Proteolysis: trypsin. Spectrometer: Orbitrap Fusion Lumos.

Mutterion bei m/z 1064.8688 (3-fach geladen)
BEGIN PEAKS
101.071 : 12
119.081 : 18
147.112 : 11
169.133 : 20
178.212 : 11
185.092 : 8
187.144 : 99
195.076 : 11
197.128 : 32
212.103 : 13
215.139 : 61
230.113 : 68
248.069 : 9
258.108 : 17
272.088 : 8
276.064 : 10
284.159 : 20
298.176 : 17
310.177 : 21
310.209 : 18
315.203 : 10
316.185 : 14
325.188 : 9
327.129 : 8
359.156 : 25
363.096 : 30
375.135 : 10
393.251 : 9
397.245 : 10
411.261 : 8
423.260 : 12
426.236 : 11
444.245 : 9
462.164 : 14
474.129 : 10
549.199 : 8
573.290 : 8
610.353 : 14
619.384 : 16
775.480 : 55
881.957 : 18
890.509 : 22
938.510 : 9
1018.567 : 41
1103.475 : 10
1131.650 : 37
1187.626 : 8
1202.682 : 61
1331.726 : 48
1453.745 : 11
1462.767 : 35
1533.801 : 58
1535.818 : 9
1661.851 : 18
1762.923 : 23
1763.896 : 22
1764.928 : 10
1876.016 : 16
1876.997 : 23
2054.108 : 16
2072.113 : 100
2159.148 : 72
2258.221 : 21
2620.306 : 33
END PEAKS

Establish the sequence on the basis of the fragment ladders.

The uncharged mass of the precursor at m/z 1064.8688 (3+) is 3191.585 Da.

y fragments, read from the C-terminus, starting with one water and one proton (19.018):
y1 147.112: +128.094 = K
y2 310.177: +163.065 = Y
y3 423.260: +113.083 = L/I
y5 619.384: +196.124 = a gap (could be P + V, in either order)
y6 775.480: +156.096 = R
y7 890.509: +115.029 = D
y8 1018.567: +128.058 = Q
y9 1131.650: +113.083 = L/I
y10 1202.682: +71.032 = A
y11 1331.726: +129.044 = E
y12 1462.767: +131.041 = M
y13 1533.801: +71.034 = A
y14 1661.851: +128.050 = Q
y ion 2072.113: +410.262 = a stretch of undetermined residues
y ion 2159.148: +87.035 = S
y ion 2258.221: +99.073 = V
y ion 2620.306: +362.085 = a stretch of undetermined residues
From: last y ion; to: whole peptide (MH+); difference: 572.29 = a stretch of undetermined residues

b ladder as read from the N-terminus, with a proton (1.007) as the base:
b2 215.139: +214.132 = a gap (could be L/I + T, in either order)
b3 316.185: +101.046 = T
b4 444.245: +128.060 = Q
b5 573.290: +129.045 = E

These steps get as far as [gap 214.132]TQE[gap 362.085]VS[gap 410.262]QAMEALQDR[gap 196.124]LYK, leaving the gaps open. L = Leu or Ile.

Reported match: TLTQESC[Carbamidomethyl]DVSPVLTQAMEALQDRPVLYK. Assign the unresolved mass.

The gap of 214.132 is TL, calculated 214.132.
The gap of 362.085 is SC[Carbamidomethyl]D, calculated 362.090.
The gap of 410.262 is PVLT, calculated 410.253.
The gap of 196.124 is PV, calculated 196.121.
Peptide mass: 3191.584 Da (calculated).

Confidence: 99%
What each peak is: imm(Q) = 101.071 | y1 = 147.112 | internal SP = 185.092 | a2 = 187.144 | b2-H2O = 197.128 | internal TQ-H2O = 212.103 | b2 = 215.139 | internal TQ = 230.113 | internal SC[Carbamidomethyl] = 248.069 | internal QE = 258.108 | internal C[Carbamidomethyl]D = 276.064 | internal VSP = 284.159 | b3-H2O = 298.176 | y2 = 310.177 | internal PVL = 310.209 | b3 = 316.185 | internal TQE = 359.156 | internal SC[Carbamidomethyl]D = 363.096 | internal C[Carbamidomethyl]DV = 375.135 | internal SPVL = 397.245 | internal PVLT = 411.261 | y3 = 423.260 | b4-H2O = 426.236 | b4 = 444.245 | internal SC[Carbamidomethyl]DV = 462.164 | b5 = 573.290 | internal PVLTQA = 610.353 | y5 = 619.384 | y6 = 775.480 | y15^2 = 881.957 | y7 = 890.509 | y16^2 = 938.510 | y8 = 1018.567 | b10-H2O = 1103.475 | y9 = 1131.650 | y10 = 1202.682 | y11 = 1331.726 | y12 = 1462.767 | y13 = 1533.801 | y14 = 1661.851 | y15 = 1762.923 | y16 = 1876.016 | y18-H2O = 2054.108 | y18 = 2072.113 | y19 = 2159.148 | y20 = 2258.221 | y23 = 2620.306